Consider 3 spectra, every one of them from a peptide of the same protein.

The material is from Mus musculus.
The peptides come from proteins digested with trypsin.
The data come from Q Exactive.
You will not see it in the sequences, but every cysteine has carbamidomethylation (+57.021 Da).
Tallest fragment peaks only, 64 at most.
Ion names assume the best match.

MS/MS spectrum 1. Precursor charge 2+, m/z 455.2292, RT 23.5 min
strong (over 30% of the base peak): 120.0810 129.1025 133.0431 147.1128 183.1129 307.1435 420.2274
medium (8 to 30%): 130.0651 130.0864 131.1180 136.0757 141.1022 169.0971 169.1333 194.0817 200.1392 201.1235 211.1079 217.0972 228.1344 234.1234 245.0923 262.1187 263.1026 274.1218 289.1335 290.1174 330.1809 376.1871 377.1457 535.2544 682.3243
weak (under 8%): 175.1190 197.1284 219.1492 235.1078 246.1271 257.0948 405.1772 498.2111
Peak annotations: y1 +K at 147.11; y2 +C at 307.14; y3 +L at 420.23; y4 +D at 535.25; y5 +F at 682.32; b2 +LN at 228.13; y1-H2O at 129.10; y1-NH3 at 130.09; y2-H2O at 289.13; y2-NH3 at 290.12; b2-NH3 at 211.11; a2 at 200.14; internal NF-CO at 234.12; internal FD-CO at 235.11; internal LC-CO at 246.13; internal NF at 262.12; internal FD at 263.10; internal LC at 274.12; internal FDL at 376.19; internal NFD at 377.15; Imm-F at 120.08; Imm-C(cam) at 133.04
Peptide call: LNFDLCK (almost certain)

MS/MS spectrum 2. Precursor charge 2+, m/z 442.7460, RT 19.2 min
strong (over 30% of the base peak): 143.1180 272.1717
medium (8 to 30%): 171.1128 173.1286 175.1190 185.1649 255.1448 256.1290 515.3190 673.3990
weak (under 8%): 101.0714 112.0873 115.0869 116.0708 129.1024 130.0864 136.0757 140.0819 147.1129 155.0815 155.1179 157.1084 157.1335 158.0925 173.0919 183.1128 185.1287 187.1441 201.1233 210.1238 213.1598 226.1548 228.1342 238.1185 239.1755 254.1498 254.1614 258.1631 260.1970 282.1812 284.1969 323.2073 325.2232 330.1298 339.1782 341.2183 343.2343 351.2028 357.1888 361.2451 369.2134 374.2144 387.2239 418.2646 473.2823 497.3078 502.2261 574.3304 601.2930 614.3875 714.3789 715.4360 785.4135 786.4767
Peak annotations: y1 +R at 175.12; y2 +P at 272.17; y4 +DD at 502.23; y5 +V at 601.29; y6 +I at 714.38; y7 +A at 785.41; b2 +VA at 171.11; b3 +I at 284.20; y1-H2O at 157.11; y1-NH3 at 158.09; y2-H2O at 254.16; y2-NH3 at 255.14; a2 at 143.12; internal AI-CO at 157.13; internal AI at 185.13; internal IV-CO at 185.16; internal IV at 213.16; internal VDD at 330.13; Imm-R-NH3 at 112.09
Peptide call: VAIVDDPR (almost certain)

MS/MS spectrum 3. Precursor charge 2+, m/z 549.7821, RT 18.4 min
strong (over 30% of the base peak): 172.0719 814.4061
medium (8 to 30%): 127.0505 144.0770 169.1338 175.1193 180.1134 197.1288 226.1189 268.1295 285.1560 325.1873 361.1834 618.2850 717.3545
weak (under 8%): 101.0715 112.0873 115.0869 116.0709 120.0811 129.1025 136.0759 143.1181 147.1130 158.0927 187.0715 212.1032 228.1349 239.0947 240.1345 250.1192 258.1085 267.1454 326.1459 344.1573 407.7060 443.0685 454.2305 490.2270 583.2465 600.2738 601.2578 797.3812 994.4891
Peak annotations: y1 +R at 175.12; y3 +GE at 361.18; y4 +E at 490.23; y5 +Q at 618.29; y6 +V at 717.35; y7 +P at 814.41; y7++ at 407.71; b2 +NG at 172.07; b3 +L at 285.16; y1-NH3 at 158.09; y3-NH3 at 344.16; y5-H2O at 600.27; y5-NH3 at 601.26; y7-NH3 at 797.38; b3-H2O at 267.15; b3-NH3 at 268.13; a2 at 144.08; internal PV-CO at 169.13; internal EG at 187.07; internal PV at 197.13; internal VQ at 228.13; internal QE at 258.11; internal PVQ at 325.19; internal PVQE at 454.23; Imm-Q at 101.07; Imm-R-NH3 at 112.09
Peptide call: NGLPVQEGER (almost certain)

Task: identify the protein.
Myosin-binding protein C, slow-type (Mybpc1, A0A571BEN1).

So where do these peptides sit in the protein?
NGLPVQEGER (454-463), LNFDLCK (656-662), VAIVDDPR (1054-1061).

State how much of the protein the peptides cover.
The coverage comes to 25 of 1139 residues, or 2%.